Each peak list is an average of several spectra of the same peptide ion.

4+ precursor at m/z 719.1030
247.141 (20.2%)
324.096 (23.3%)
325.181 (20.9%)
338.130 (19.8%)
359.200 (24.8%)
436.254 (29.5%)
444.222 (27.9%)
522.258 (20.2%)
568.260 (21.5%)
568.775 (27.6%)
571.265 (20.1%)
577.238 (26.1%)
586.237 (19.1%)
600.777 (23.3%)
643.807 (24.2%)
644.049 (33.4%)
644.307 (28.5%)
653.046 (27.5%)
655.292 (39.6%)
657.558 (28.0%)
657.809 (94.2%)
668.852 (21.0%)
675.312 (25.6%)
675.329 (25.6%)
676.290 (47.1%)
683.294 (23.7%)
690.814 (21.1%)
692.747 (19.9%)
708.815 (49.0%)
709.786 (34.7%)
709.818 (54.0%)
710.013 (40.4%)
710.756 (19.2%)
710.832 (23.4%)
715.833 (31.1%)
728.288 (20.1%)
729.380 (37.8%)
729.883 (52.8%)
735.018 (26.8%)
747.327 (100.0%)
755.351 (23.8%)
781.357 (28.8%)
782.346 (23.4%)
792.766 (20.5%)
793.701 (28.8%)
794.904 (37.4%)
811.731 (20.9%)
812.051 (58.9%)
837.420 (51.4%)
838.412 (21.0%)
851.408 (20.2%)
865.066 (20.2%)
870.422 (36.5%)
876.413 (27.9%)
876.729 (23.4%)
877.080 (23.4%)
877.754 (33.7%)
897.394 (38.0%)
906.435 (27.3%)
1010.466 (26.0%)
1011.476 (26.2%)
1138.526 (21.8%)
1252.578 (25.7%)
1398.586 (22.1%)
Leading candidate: FVGHGIGTMYHSEPLILHHANENSGR - 90%
Elemental formula: C126H189N39O37S
Explained intensity: 28%
Cleavages seen: 8 of 25
Fragment matches: 247.141 (b2); 600.777 (b11++); 644.307 (b12++); 657.558 (y24++++); 676.290 (y6); 708.815 (b13++); 729.380 (y13++); 729.883 (y13++ iso1); 747.327 (y7); 811.731 (y22+++); 837.420 (y15++); 870.422 (b16++); 876.413 (y24+++); 1398.586 (b13-H2O)

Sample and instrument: This one is from Zea mays. Peptide fragmentation: CID.